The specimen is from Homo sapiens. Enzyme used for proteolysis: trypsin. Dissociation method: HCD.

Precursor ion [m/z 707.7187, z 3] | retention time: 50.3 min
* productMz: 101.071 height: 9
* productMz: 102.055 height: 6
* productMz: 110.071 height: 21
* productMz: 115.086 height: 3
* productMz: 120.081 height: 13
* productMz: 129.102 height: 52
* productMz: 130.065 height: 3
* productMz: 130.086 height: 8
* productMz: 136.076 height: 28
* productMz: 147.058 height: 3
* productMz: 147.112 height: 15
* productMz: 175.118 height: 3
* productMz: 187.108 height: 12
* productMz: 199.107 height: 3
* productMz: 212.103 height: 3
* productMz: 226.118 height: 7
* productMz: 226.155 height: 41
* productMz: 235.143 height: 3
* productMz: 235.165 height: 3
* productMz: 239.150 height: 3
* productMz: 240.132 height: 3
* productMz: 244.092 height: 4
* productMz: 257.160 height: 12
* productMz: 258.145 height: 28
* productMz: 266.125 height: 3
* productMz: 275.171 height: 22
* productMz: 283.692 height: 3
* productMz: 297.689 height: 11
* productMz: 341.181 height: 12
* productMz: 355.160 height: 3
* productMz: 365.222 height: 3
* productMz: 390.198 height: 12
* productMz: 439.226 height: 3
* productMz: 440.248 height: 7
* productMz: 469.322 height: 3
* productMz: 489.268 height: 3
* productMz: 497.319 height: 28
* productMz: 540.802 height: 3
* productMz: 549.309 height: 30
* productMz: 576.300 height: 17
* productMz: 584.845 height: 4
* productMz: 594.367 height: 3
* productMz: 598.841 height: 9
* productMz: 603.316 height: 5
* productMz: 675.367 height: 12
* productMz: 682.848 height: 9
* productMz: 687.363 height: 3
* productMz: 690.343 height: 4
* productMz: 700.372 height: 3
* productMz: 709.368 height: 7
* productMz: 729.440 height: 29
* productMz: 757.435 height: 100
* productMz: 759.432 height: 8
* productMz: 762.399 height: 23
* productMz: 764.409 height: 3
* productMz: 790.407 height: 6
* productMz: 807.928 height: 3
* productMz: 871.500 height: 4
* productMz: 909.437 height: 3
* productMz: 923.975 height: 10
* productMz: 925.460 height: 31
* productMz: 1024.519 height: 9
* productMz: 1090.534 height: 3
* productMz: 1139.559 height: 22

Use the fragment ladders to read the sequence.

Converting the precursor at m/z 707.7187 (3+) to neutral mass gives 2120.134 Da.

y series, C-terminal end first, starting from the mass of water plus a proton (19.018):
y1 147.112: +128.094 = K
y2 275.171: +128.059 = Q
y3 390.198: +115.027 = D
y4 489.268: +99.070 = V
y5 576.300: +87.032 = S
y6 675.367: +99.067 = V
y7 762.399: +87.032 = S
y8 925.460: +163.061 = Y
y9 1024.519: +99.059 = V
y10 1139.559: +115.040 = D
Remaining mass between the last y ion and MH+: 981.58 = a gap (residues unknown)

We read the b series from the N-terminus, starting from a proton (1.007):
b ion 497.319: +496.312 = a gap (residues unknown)
b ion 594.367: +97.048 = P
b ion 757.435: +163.068 = Y

Given the precursor mass, the b ion at 757.435 and the y ion at 1139.559 break bonds that are 225.15 apart: perhaps K + P (order unknown)

Partial sequence: [gap 496.312]PY[gap 225.15]DVYSVSVDQK.

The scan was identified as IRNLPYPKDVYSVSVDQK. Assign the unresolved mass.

IRNL weighs 496.312, for the gap of 496.312.
PK weighs 225.148, for the gap of 225.15.
The whole peptide comes to 2120.127 Da, against 2120.134 measured.

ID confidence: 0.99
Explained peaks: 757.435 b6+ | 129.102 y1-H2O+ | 226.155 internal-PK | 925.460 y8+ | 549.309 b9++ | 729.440 a6+ | 258.145 y2-NH3+ | 497.319 b4+ | 136.076 imm(Y) | 762.399 y7+ | 1139.559 y10+ | 275.171 y2+ | 576.300 y5+ | 147.112 y1+ | 341.181 internal-PKD | 675.367 y6+ | 257.160 y2-H2O+ | 390.198 y3+ | 187.108 internal-SV | 297.689 b5++ | 923.975 b16++ | 101.071 imm(Q) | 1024.519 y9+ | 598.841 b10++ | 682.848 y12++ | 130.086 y1-NH3+ | 440.248 internal-PKDV | 603.316 internal-PKDVY | 244.092 internal-DQ | 690.343 internal-PKDVYS | 764.409 b13-H2O++ | 807.928 b14-H2O++ | 469.322 a4+ | 540.802 b9-NH3++ | 594.367 b5+ | 489.268 y4+